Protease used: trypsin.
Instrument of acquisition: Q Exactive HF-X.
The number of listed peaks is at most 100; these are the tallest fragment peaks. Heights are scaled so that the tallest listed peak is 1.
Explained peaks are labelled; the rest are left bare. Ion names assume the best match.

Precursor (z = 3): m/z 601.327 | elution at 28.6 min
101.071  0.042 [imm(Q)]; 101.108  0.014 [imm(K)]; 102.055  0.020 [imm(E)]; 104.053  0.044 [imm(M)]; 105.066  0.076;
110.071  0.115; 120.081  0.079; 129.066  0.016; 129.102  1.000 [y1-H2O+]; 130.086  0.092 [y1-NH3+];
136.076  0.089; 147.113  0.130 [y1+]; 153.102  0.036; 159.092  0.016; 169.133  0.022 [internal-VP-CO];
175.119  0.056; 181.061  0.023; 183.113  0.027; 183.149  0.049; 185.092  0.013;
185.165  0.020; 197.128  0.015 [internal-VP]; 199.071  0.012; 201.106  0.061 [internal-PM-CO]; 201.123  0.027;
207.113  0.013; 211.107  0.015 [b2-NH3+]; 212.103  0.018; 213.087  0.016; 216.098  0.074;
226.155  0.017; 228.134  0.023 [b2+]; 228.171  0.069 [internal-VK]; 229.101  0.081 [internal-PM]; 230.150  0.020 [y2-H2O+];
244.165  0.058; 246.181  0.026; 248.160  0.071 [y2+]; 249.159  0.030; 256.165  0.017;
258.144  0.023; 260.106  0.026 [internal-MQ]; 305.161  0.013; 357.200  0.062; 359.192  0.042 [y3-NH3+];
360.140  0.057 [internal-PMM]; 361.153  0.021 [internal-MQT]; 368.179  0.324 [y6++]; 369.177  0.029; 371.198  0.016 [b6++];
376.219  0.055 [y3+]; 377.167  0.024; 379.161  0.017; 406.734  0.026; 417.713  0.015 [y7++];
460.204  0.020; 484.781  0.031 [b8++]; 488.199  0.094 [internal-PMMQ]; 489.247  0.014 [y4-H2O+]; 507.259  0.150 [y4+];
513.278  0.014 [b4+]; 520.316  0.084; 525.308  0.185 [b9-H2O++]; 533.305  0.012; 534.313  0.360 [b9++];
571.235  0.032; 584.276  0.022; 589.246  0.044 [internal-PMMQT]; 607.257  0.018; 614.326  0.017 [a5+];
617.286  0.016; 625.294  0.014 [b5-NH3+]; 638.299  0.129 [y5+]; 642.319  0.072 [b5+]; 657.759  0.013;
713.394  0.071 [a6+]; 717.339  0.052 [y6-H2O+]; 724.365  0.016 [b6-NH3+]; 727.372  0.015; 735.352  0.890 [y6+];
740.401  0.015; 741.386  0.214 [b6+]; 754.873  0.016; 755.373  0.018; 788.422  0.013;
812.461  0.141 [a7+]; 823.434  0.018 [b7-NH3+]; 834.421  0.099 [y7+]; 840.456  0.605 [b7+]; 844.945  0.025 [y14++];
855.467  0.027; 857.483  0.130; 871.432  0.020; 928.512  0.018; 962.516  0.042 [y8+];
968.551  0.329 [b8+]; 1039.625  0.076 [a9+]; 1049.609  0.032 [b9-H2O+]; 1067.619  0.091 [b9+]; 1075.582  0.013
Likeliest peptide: LNEREVVKVPMMQTK (prob. 99%)
PTMs: none
Molecular formula: C77H136N22O23S2
Backbone bonds with an ion: 13 of 14
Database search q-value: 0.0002
Precursor neutral mass: 1800.959 Da
Stretches of unproven order: E3-R4